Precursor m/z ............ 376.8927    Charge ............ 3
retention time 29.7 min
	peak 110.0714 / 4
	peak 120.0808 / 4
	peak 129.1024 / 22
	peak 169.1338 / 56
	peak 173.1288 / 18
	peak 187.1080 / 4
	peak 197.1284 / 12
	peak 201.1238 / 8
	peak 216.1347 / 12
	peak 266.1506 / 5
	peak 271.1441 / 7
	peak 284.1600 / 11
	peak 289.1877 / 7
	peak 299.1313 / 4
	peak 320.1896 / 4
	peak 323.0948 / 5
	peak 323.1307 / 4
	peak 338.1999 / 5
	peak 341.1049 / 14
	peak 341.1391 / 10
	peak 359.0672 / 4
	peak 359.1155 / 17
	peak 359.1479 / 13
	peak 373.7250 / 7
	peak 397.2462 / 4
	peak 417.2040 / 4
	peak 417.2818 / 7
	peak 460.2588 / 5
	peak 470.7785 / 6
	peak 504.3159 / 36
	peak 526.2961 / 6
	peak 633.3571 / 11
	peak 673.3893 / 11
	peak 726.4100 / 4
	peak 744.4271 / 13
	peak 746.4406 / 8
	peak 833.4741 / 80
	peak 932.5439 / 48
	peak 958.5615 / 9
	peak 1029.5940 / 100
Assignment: VPVSLESKKAA
Probability: 99%
Alternatives: none found
Modified residues: none; Monoisotopic mass: 1127.6550 Da; Share of listed intensity explained: 71%; Source protein: SAP domain-containing ribonucleoprotein (SARNP, P82979); Protein positions: 112-122; Order taken from the database: K9-A11
What each peak is: y10 = 1029.5940 | y8 = 833.4741 | a2 = 169.1338 | y9 = 932.5439 | y5 = 504.3159 | int SL-CO = 173.1288 | b2 = 197.1284 | int SK = 216.1347 | int PVS = 284.1600 | y6 = 633.3571 | int SL = 201.1238 | y7 = 746.4406 | y3 = 289.1877 | y4 = 417.2818 | y7 2+ = 373.7250 | int PVS-H2O = 266.1506 | int VS = 187.1080 | int PVSL = 397.2462

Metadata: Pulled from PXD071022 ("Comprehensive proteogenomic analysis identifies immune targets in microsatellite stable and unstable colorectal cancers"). The sample was sourced from Homo sapiens. Recorded for this sample: material: primary tumor tissue (large intestine); clinical group: mucinous adenocarcinoma; extract: HLA class I peptides (W6/32 immunoprecipitation). Protease treatment was omitted before the peptides were measured. The mass spectrometer was Orbitrap Ascend.